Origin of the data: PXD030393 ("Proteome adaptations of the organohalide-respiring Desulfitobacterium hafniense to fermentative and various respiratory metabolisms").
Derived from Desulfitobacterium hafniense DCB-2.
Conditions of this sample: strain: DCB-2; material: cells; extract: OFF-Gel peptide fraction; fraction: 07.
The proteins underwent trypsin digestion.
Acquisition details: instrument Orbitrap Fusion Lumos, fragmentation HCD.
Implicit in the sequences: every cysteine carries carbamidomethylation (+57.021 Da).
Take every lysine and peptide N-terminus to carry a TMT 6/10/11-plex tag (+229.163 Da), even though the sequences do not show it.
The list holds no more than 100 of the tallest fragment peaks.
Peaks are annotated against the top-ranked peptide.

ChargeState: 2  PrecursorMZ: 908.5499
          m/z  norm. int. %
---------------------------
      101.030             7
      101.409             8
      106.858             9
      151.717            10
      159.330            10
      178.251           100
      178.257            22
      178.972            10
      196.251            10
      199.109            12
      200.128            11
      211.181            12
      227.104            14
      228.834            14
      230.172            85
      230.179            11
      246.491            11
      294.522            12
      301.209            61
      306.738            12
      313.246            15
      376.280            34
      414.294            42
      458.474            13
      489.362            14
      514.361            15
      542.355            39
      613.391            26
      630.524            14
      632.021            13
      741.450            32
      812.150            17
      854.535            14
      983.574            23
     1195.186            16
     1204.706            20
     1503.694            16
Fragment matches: 376.280 is y1 +K; 489.362 is y2 +I; 301.209 is b1 +A; 414.294 is b2 +L; 542.355 is b3 +Q; 613.391 is b4 +A; 741.450 is b6 +AG; 854.535 is b7 +L; 983.574 is b8 +E; 514.361 is a3; 230.172 is whole tag
Possible identities:
* ALQAAGLEVNMIK, probability 99%
Chemical formula: C75[13C]8H144N18[15N]2O22S
Theoretical neutral mass: 1815.0694 Da
Precursor mass error: +8.7 ppm
Matched intensity: 48%
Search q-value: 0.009
From protein: Small ribosomal subunit protein uS11 (rpsK, B8G1Z2)
Measured neutral mass: 1815.085 Da
Stretches of unproven order: A5-G6, V9-M11